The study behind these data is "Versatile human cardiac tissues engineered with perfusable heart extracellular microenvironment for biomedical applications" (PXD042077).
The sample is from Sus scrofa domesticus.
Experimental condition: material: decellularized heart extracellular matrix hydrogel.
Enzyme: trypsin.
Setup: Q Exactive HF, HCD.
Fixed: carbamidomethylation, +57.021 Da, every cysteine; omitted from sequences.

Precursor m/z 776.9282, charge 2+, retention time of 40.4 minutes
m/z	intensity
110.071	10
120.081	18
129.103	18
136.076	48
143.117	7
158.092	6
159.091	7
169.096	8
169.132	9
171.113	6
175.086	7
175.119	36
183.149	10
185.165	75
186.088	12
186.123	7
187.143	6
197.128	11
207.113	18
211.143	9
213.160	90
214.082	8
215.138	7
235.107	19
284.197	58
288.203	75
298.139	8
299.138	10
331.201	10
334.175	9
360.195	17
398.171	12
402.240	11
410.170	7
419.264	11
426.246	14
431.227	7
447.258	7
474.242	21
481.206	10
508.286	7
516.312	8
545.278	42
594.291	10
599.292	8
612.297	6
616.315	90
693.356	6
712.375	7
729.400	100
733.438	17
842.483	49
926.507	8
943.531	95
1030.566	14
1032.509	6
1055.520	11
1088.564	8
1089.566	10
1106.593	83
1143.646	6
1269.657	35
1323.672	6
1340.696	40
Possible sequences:
1) LVAYYTLIAANGQR	confident
Modifications: none
Formula: C71H113N19O20
Calculated monoisotopic mass: 1551.8409 Da
Intensity explained: 75%
Bond coverage: 11 of 13
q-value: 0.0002
Observed mass: 1551.842 Da
Fragment matches:
* 175.119 = y1
* 360.195 = y3
* 474.242 = y4
* 545.278 = y5
* 616.315 = y6
* 729.400 = y7
* 842.483 = y8
* 943.531 = y9
* 1106.593 = y10
* 1269.657 = y11
* 1340.696 = y12
* 213.160 = b2
* 284.197 = b3
* 447.258 = b4
* 158.092 = y1-NH3
* 599.292 = y6-NH3
* 712.375 = y7-NH3
* 926.507 = y9-NH3
* 1089.566 = y10-NH3
* 1323.672 = y12-NH3
* 693.356 = b6-H2O
* 185.165 = a2
* 419.264 = a4
* 143.117 = int VA-CO
* 171.113 = int VA
* 186.088 = int AN
* 187.143 = int TL-CO
* 197.128 = int TL-H2O
* 207.113 = int AY-CO
* 215.138 = int TL
* 235.107 = int AY
* 334.175 = int VAY
* 398.171 = int AYY
* 136.076 = imm. Y